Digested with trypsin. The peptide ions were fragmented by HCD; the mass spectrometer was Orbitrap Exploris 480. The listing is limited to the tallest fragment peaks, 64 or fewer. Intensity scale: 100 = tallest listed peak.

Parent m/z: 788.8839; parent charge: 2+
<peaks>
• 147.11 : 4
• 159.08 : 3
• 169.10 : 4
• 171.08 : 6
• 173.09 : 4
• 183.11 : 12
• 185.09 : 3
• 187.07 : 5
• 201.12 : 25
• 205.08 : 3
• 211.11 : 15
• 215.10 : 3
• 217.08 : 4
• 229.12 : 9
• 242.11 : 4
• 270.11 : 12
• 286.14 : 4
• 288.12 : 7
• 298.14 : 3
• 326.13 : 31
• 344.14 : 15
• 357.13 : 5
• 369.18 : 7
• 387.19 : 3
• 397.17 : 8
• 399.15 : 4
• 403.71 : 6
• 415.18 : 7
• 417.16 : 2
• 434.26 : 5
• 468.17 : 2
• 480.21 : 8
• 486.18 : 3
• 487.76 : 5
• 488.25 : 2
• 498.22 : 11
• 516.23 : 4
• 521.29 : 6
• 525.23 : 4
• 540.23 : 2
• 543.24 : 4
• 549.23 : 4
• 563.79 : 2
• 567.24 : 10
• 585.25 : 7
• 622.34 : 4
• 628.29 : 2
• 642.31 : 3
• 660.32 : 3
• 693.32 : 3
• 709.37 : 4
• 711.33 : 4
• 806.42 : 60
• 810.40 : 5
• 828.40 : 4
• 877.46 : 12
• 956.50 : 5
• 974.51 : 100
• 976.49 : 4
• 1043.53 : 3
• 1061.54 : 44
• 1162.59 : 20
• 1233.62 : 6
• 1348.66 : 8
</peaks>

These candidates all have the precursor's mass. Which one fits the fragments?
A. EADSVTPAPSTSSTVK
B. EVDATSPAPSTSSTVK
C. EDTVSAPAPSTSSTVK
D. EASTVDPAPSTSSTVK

B. Count the b and y ions that match: 10 for A, 18 for B, 10 for C and 11 for D.

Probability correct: 99%
Peak assignments:
147.11 → y1
434.26 → y4
521.29 → y5
622.34 → y6
709.37 → y7
806.42 → y8
403.71 → y8++
877.46 → y9
974.51 → y10
487.76 → y10++
1061.54 → y11
1162.59 → y12
1233.62 → y13
1348.66 → y14
229.12 → b2
344.14 → b3
415.18 → b4
516.23 → b5
956.50 → y10-H2O
1043.53 → y11-H2O
211.11 → b2-H2O
326.13 → b3-H2O
397.17 → b4-H2O
498.22 → b5-H2O
585.25 → b6-H2O
201.12 → a2
387.19 → a4
159.08 → internal DA-CO
169.10 → internal PA
173.09 → internal AT
185.09 → internal SP
187.07 → internal DA
215.10 → internal VD
270.11 → internal DAT-H2O
286.14 → internal VDA
288.12 → internal DAT